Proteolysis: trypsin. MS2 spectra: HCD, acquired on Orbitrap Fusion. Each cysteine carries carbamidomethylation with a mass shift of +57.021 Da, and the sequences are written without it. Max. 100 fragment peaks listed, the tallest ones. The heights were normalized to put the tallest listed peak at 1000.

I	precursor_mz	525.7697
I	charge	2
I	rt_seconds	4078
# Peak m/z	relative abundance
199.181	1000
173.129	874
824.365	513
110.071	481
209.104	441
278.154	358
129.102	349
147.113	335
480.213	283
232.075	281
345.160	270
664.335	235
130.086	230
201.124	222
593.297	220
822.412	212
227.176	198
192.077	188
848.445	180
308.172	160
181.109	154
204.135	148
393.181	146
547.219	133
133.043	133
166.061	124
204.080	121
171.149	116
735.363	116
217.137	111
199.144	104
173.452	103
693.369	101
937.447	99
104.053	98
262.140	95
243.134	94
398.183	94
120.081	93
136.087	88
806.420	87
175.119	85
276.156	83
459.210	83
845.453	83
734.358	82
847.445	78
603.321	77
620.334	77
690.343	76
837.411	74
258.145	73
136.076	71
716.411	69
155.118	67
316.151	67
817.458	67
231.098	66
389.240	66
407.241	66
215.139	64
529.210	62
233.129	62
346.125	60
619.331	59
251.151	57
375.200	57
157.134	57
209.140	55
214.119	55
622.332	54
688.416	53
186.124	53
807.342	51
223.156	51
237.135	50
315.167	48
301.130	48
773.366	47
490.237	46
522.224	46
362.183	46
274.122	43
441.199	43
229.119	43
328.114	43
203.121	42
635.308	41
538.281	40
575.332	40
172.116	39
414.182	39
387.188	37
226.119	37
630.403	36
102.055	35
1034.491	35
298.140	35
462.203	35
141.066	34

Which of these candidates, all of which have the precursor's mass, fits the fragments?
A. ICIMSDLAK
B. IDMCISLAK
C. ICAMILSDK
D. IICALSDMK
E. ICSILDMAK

D fits best. Matched b and y fragment ions: 4 for A, 4 for B, 6 for C, 9 for D and 3 for E.

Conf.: 0.99
Marked peaks:
199.181: a2
824.365: y7
278.154: y2
129.102: y1-H2O
147.113: y1
480.213: y4
345.160: int ICA
664.335: y6
130.086: y1-NH3
593.297: y5
227.176: b2
393.181: y3
133.043: immonium C(cam)
937.447: y8
104.053: immonium M
316.151: int LSD
807.342: y7-NH3
387.188: int ALSD
298.140: int LSD-H2O
462.203: y4-H2O